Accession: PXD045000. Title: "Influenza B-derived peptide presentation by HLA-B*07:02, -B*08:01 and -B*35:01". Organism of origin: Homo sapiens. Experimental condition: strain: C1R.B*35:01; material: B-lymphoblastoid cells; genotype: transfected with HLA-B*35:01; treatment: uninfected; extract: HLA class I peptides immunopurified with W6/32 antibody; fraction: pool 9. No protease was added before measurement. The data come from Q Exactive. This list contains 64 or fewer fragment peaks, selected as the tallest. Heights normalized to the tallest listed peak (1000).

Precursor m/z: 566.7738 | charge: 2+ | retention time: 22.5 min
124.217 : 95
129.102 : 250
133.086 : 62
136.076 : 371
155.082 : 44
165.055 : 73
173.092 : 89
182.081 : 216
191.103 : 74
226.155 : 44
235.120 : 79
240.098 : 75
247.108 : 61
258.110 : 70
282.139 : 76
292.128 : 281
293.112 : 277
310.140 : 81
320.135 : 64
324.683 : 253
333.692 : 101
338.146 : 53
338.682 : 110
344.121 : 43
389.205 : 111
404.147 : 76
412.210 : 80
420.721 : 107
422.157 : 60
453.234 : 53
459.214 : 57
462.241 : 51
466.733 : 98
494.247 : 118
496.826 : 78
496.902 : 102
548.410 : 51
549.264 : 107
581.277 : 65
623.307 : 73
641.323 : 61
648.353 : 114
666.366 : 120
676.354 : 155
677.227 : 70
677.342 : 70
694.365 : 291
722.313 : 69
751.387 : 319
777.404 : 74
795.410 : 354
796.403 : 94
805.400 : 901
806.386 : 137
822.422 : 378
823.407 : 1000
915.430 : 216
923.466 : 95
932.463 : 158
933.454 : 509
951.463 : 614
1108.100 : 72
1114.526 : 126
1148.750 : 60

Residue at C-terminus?
Y, tyrosine.

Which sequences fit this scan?
- EAHRSLEQY | 0.99

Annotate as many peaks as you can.
182.081 y1 +Y
310.140 y2 +Q
932.463 y7
466.733 y7(2+)
338.146 b3 +EAH
494.247 b4 +R
581.277 b5 +S
694.365 b6 +L
823.407 b7 +E
412.210 b7(2+)
951.463 b8 +Q
292.128 y2-18
293.112 y2-17
422.157 y3-17
915.430 y7-17
320.135 b3-18
282.139 b5-18(2+)
676.354 b6-18
677.342 b6-17
338.682 b6-18(2+)
805.400 b7-18
806.386 b7-17
933.454 b8-18
173.092 a2
666.366 a6
795.410 a7
923.466 a8
240.098 int(EQ-18)
258.110 int(EQ)
136.076 imm. Y

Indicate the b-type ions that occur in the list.
b3, b4, b5, b6, b7 and b8.

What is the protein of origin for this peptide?
Epidermal growth factor receptor substrate 15-like 1 (EPS15L1, Q9UBC2), residues 556 to 564.